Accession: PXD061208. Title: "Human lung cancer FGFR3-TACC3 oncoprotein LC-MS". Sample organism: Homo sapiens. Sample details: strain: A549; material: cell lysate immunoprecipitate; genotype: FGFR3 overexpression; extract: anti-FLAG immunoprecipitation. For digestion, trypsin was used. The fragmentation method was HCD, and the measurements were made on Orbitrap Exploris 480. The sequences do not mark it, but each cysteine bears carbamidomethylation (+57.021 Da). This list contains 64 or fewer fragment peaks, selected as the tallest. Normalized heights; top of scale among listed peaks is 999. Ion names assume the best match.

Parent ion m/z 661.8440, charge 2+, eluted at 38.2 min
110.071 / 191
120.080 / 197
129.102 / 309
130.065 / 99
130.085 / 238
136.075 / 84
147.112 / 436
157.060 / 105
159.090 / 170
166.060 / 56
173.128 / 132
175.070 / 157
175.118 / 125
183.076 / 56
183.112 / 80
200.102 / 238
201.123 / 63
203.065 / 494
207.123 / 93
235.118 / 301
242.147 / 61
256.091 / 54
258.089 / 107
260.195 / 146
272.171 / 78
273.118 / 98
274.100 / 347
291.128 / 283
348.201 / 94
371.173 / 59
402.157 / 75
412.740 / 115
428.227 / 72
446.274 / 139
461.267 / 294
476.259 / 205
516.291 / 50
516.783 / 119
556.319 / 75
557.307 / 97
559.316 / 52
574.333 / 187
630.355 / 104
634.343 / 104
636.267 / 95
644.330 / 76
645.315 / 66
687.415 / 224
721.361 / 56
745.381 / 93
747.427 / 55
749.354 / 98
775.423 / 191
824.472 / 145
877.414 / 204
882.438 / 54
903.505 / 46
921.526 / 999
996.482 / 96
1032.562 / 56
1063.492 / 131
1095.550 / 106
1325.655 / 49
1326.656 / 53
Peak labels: 147.112 = y1 +K; 260.195 = y2 +L; 446.274 = y3 +W; 574.333 = y4 +Q; 687.415 = y5 +I; 824.472 = y6 +H; 412.740 = y6++; 921.526 = y7 +P; 461.267 = y7++; 203.065 = b2 +SD; 274.100 = b3 +A; 402.157 = b4 +Q; 636.267 = b6 +PH; 749.354 = b7 +I; 877.414 = b8 +Q; 1063.492 = b9 +W; 129.102 = y1-H2O; 130.085 = y1-NH3; 556.319 = y4-H2O; 557.307 = y4-NH3; 1032.562 = y8-NH3; 516.783 = y8-NH3++; 256.091 = b3-H2O; 175.070 = a2; 721.361 = a7; 200.102 = int(AQ); 207.123 = int(PH-CO); 235.118 = int(PH); 242.147 = int(IQ); 348.201 = int(PHI); 428.227 = int(IQW); 476.259 = int(QPHI); 775.423 = int(PHIQWL); 110.071 = H immonium; 159.090 = W immonium
Sequences that fit:
1) SDAQPHIQWLK - 70%
2) SDAQPHIQWIK - 25%
Precursor neutral mass: 1321.673 Da